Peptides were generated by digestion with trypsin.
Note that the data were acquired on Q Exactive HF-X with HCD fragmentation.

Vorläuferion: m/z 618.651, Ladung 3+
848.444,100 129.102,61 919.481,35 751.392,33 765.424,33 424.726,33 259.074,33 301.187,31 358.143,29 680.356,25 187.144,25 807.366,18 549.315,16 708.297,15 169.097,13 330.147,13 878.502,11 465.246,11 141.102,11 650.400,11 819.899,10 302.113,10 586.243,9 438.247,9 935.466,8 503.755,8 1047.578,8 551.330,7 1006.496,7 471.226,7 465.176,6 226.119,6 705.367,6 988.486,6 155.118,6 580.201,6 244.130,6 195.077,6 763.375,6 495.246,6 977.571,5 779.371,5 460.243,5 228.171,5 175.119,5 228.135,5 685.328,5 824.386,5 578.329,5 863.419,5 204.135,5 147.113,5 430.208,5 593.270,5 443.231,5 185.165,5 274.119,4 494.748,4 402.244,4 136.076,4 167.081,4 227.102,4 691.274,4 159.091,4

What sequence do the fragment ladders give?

The precursor appears at m/z 618.651 with charge 3+; its neutral mass is 1852.931 Da.

y ions read from the C-terminal end; the starting point is water plus a proton (19.018):
y1 175.119: +156.101 = R
y3 402.244: +227.125 = tentatively A + R, or L/I + N, or Q + V, order unknown
y4 549.315: +147.071 = F
y5 680.356: +131.041 = M
y6 751.392: +71.036 = A
y7 848.444: +97.052 = P
y8 919.481: +71.037 = A
y9 1047.578: +128.097 = K
Between the last y ion and the whole peptide (MH+): 806.36 = a gap of unknown composition

b series, reading in from the N-terminus, initial value a proton (1.007):
b2 244.130: +243.123 = tentatively D + K, or R + S, order unknown
b3 430.208: +186.078 = W
b4 593.270: +163.062 = Y
b5 708.297: +115.027 = D
b6 807.366: +99.069 = V
b7 935.466: +128.100 = K
b8 1006.496: +71.030 = A

From these steps alone: (243.123 Da)WYDVKAPAMF(227.125 Da)R.

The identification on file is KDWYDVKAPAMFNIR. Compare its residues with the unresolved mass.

243.123: KD, 243.122 by calculation
227.125: NI, 227.127 by calculation
Whole peptide: calculated 1852.929 Da, measured 1852.931.

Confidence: 0.99
Interpreted peaks:
- 136.076: Y immonium
- 141.102: int(AP-CO)
- 159.091: W immonium
- 169.097: int(AP)
- 175.119: y1
- 226.119: b2-H2O
- 227.102: b2-NH3
- 228.135: int(NI)
- 228.171: int(VK)
- 244.130: b2
- 274.119: int(DW-CO)
- 302.113: int(DW)
- 402.244: y3
- 424.726: y7++
- 430.208: b3
- 460.243: y8++
- 465.176: int(DWY)
- 494.748: b8-H2O++
- 495.246: b8-NH3++
- 503.755: b8++
- 549.315: y4
- 580.201: int(DWYD)
- 593.270: b4
- 680.356: y5
- 691.274: b5-NH3
- 708.297: b5
- 751.392: y6
- 779.371: a6
- 807.366: b6
- 848.444: y7
- 863.419: y14++
- 919.481: y8
- 935.466: b7
- 988.486: b8-H2O
- 1006.496: b8
- 1047.578: y9